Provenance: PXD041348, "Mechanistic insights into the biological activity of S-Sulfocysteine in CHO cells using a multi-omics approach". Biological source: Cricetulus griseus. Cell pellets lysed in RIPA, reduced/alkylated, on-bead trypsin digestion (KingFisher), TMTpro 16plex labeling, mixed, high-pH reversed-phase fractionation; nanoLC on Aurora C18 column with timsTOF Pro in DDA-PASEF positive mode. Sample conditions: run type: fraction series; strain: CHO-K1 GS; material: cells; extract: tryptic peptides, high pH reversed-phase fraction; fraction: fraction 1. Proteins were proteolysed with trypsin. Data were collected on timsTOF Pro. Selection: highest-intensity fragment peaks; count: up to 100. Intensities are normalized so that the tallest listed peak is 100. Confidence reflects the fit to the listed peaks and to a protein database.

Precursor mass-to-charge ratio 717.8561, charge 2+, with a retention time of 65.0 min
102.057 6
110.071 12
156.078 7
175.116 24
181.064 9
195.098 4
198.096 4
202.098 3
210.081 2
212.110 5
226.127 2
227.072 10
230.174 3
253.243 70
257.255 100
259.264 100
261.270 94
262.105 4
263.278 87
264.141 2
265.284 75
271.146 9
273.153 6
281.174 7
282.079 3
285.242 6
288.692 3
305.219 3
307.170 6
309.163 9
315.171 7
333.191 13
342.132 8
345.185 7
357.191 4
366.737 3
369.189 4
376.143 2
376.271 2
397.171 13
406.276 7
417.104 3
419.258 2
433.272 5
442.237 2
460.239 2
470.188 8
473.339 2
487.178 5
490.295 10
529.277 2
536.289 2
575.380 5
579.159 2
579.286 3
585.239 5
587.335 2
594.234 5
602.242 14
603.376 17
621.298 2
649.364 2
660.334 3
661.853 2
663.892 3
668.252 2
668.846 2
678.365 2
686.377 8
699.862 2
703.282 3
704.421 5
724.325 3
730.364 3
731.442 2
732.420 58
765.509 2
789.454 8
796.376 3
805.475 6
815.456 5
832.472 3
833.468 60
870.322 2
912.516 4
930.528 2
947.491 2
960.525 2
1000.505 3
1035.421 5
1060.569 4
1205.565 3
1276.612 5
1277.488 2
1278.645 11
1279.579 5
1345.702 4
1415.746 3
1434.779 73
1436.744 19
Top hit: (+304.21)-QGIETPEDQN (near certain)
PTMs: a TMTpro tag on the N-terminus; Molecular formula: C53[13C]7H96N14[15N]2O24; Precursor mass error: +1.2 ppm; Bond coverage: 7 of 9; Order not fixed by the main ion series: D8-N10
Peak annotations: 833.468 [b5] | 732.420 [b4] | 603.376 [b3] | 602.242 [y5] | 490.295 [b2] | 805.475 [a5] | 704.421 [a4] | 433.272 [b1] | 575.380 [a3] | 815.456 [b5-H2O] | 487.178 [y4-H2O] | 912.516 [b6-H2O] | 703.282 [y6] | 376.143 [y3] | 930.528 [b6]